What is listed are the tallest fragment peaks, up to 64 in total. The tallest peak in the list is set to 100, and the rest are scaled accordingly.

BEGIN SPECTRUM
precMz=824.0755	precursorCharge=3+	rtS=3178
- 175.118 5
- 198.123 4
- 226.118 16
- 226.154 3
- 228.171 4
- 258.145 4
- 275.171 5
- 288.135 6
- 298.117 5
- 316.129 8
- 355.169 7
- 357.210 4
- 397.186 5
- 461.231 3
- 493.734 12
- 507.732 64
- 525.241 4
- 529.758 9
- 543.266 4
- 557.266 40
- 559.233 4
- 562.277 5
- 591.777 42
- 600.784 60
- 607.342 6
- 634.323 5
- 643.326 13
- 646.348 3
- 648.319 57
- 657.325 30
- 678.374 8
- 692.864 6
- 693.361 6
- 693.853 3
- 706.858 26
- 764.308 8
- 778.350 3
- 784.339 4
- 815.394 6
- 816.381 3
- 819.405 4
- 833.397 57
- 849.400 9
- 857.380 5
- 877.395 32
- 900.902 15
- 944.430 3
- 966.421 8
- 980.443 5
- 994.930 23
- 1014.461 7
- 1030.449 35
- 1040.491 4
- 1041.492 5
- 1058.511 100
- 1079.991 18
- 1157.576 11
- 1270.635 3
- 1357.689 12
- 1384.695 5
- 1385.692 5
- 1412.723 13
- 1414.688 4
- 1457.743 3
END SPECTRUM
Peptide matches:
  RENFCNIHVSLVPQPSSTGEQK (99%)
Modifications: none; Mass error: -1.0 ppm; Matched intensity: 72%; Cleavages seen: 11 of 21; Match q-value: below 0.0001; Protein match: CTP synthase 1 (CTPS1, P17812); Measured neutral mass: 2469.205 Da; Residues the ladder does not order: R1-N6, P13-Q14, P15-S17, G19-E20, Q21-K22
Ion assignments:
m/z 1058.511: y10
m/z 507.732: b8 2+
m/z 600.784: b10 2+
m/z 648.319: b11-H2O 2+
m/z 833.397: y8
m/z 591.777: b10-H2O 2+
m/z 557.266: b9 2+
m/z 877.395: b7
m/z 657.325: b11 2+
m/z 706.858: b12 2+
m/z 226.118: int PQ
m/z 1412.723: b12
m/z 1357.689: y13
m/z 1157.576: y11
m/z 849.400: a7
m/z 529.758: y10 2+
m/z 764.308: b6
m/z 1014.461: b8
m/z 815.394: y8-H2O
m/z 1041.492: y10-NH3
m/z 275.171: y2
m/z 562.277: y5
m/z 198.123: int PQ-CO
m/z 819.405: b14 2+
m/z 559.233: int PSSTGE
m/z 1040.491: y10-H2O
m/z 258.145: y2-NH3
m/z 461.231: y4
m/z 816.381: y8-NH3
m/z 944.430: y9-NH3

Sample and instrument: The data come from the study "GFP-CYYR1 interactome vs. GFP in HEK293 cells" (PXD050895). The sample was sourced from Homo sapiens. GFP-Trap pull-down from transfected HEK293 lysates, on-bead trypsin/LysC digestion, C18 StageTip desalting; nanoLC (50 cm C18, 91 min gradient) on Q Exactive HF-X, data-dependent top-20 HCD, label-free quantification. Enzyme used for proteolysis: trypsin. Mass spectrometer: Q Exactive HF-X. Fragmentation method: HCD.